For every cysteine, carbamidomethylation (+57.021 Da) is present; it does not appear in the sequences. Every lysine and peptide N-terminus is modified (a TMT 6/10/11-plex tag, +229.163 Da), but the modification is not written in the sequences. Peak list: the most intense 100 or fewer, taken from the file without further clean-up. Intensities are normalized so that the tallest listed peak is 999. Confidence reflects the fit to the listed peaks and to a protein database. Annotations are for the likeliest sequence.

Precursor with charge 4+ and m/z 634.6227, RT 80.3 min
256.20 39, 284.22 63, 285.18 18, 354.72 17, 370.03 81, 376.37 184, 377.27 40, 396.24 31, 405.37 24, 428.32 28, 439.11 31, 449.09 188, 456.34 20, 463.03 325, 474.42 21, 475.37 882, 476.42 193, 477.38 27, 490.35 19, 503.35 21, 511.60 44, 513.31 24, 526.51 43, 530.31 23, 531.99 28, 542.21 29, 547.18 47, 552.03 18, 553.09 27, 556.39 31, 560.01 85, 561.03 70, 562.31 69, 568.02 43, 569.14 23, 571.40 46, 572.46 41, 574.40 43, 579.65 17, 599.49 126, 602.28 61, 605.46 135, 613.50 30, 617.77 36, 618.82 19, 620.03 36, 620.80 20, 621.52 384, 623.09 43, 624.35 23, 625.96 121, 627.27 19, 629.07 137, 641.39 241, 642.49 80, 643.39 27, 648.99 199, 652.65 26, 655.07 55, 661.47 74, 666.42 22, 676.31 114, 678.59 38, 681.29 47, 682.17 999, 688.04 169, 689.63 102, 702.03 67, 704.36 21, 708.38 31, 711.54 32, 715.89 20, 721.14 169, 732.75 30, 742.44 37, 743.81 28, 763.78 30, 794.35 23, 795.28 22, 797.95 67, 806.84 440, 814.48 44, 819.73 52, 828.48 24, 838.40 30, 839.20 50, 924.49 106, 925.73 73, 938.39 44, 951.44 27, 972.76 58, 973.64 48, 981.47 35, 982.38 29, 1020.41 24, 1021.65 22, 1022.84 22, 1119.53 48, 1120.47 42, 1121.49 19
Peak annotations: 475.37 [y2], 806.84 [y13(2+)], 463.03 [b6(2+)], 641.39 [b4], 476.42 [y2 isotope], 376.37 [y1], 924.49 [b6], 689.63 [b10(2+)], 370.03 [b5(2+)], 642.49 [b4 isotope], 661.47 [y4], 574.40 [y3], 377.27 [y1 isotope], 556.39 [y3-H2O], 428.32 [a2], 513.31 [b3], 456.34 [b2]
Sequences that fit:
#1 LLGQPWPLNEAQVQASVVK (prob. 0.99)
Formula: C111[13C]8H193N27[15N]2O31 | Matched intensity: 35% | Protein: Treacle protein (TCOF1, Q13428) | Species: Homo sapiens | Precursor neutral mass: 2534.462 Da | Termini: one end was not made by the enzyme

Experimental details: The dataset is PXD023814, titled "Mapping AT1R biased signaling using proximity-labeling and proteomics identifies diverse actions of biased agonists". The sample analysed here came from Homo sapiens. The protein sample was treated with trypsin for digestion. Fragmentation mode: CID. Fragment tolerance: 0.5 m/z.